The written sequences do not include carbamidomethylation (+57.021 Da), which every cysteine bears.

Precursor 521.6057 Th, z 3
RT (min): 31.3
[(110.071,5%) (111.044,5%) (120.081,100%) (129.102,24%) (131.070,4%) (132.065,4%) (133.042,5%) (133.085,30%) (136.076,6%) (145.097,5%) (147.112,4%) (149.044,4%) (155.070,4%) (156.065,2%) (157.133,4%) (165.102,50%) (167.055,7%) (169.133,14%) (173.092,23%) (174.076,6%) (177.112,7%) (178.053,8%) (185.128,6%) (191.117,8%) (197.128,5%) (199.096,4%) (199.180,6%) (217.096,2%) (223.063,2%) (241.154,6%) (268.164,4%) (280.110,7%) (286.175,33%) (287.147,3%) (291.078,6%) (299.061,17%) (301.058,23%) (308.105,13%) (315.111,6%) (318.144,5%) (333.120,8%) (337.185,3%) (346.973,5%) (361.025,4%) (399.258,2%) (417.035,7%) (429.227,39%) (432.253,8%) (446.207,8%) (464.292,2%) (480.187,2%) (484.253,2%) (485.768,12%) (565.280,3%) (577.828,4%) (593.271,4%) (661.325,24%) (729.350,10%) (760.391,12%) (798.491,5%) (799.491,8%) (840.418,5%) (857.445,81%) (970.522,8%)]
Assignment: FCTALLPVNDREK
Reliability: very high
Alternatives: nothing close
Calculated monoisotopic mass: 1561.7923 Da | Precursor mass error: +1.9 ppm | Bonds covered: 9 of 12 | Precursor neutral mass: 1561.795 Da | Residues the ladder does not order: F1-C2, N9-D10, R11-E12
Peak assignments: 120.081 = Imm-F | 129.102 = y1-H2O | 133.042 = Imm-C(cam) | 145.097 = internal TA-CO | 147.112 = y1 | 157.133 = internal AL-CO | 169.133 = internal PV-CO | 173.092 = internal TA | 185.128 = internal AL | 197.128 = internal PV | 268.164 = internal TAL-H2O | 280.110 = a2 | 286.175 = internal TAL | 308.105 = b2 | 315.111 = internal CTA-H2O | 333.120 = internal CTA | 399.258 = internal TALL | 429.227 = y7++ | 432.253 = y3 | 446.207 = internal CTAL | 480.187 = b4 | 485.768 = y8++ | 565.280 = a5 | 577.828 = y10++ | 593.271 = b5 | 661.325 = y5 | 760.391 = y6 | 840.418 = y7-NH3 | 857.445 = y7 | 970.522 = y8

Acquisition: Organism of origin: Homo sapiens. Sample conditions: material: seminal plasma. Enzyme used for proteolysis: trypsin. MS/MS fragmentation: HCD.